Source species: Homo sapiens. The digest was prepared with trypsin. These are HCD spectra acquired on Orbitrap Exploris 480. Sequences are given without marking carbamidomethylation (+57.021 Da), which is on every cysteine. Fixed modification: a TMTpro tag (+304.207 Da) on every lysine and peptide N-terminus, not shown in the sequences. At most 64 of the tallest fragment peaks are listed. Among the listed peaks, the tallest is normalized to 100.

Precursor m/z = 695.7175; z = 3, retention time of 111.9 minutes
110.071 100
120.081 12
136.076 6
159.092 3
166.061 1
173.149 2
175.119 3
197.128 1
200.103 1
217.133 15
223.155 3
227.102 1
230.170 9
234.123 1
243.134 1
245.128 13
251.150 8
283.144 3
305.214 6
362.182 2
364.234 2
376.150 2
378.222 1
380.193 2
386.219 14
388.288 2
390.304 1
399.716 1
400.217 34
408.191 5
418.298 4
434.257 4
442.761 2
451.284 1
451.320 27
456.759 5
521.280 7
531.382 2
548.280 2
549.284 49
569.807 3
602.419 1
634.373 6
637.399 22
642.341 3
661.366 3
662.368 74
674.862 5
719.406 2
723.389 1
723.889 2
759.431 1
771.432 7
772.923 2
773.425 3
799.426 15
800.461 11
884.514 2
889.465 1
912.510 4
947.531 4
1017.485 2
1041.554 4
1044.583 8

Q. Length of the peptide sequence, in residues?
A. 11 residues.

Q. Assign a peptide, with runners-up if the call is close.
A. EDLHLEPFYWK
Probability correct: 99%
Other contenders: none

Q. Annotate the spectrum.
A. 451.320 [y1]; 637.399 [y2]; 800.461 [y3]; 947.531 [y4]; 1044.583 [y5]; 434.257 [b1]; 549.284 [b2]; 662.368 [b3]; 799.426 [b4]; 400.217 [b4^2+]; 912.510 [b5]; 456.759 [b5^2+]; 1041.554 [b6]; 521.280 [b6^2+]; 569.807 [b7^2+]; 634.373 [a3]; 771.432 [a4]; 884.514 [a5]; 217.133 [int. PF-CO]; 223.155 [int. LH-CO]; 227.102 [int. EP]; 243.134 [int. LE]; 245.128 [int. PF]; 251.150 [int. LH]; 362.182 [int. HLE-H2O]; 364.234 [int. LHL]; 380.193 [int. HLE]; 408.191 [int. PFY]; 110.071 [H immonium]; 120.081 [F immonium]; 136.076 [Y immonium]; 159.092 [W immonium]; 305.214 [tag ion]

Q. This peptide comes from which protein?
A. Laminin subunit alpha-2 (LAMA2, P24043), residues 1226 to 1236.